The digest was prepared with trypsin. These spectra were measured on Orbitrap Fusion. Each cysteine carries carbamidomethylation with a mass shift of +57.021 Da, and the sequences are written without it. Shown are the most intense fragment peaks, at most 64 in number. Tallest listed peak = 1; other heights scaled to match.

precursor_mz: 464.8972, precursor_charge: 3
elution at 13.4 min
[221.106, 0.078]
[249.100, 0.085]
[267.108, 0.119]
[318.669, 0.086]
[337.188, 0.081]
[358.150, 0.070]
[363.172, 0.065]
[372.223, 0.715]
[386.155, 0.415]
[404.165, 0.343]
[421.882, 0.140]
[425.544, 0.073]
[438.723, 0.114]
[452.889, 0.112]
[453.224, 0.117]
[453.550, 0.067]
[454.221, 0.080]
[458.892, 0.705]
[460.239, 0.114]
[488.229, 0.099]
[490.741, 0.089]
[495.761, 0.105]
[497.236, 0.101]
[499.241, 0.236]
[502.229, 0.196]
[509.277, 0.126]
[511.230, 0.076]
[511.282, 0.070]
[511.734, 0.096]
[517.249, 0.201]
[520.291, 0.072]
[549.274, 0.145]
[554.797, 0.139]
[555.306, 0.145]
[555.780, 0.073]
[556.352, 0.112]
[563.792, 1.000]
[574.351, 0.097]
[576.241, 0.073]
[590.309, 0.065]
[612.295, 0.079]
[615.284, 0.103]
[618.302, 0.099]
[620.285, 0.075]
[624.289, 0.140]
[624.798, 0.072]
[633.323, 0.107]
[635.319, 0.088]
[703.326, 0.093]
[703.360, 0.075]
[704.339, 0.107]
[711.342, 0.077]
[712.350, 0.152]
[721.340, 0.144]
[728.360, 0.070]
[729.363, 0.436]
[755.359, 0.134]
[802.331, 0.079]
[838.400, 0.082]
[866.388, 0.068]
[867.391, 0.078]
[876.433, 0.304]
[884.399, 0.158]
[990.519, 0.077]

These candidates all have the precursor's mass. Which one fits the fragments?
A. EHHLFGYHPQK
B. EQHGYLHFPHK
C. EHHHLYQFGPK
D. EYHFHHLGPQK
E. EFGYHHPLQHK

Choice A, EHHLFGYHPQK. Ion matches (b and y): 12 for A, 0 for B, 3 for C, 2 for D and 0 for E.

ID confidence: 99%
Fragment ions: 249.100: b2-H2O; 267.108: b2; 358.150: int GYH; 372.223: y3; 386.155: b3-H2O; 404.165: b3; 421.882: y10+++; 438.723: y7++; 458.892: p-H2O+++; 499.241: b4-H2O; 502.229: b8-H2O++; 509.277: y4; 511.230: b8++; 511.734: b8++ isotope; 517.249: b4; 563.792: y9++; 615.284: b10-NH3++; 703.326: b6-H2O; 712.350: y6-NH3; 721.340: b6; 729.363: y6; 866.388: b7-H2O; 876.433: y7; 884.399: b7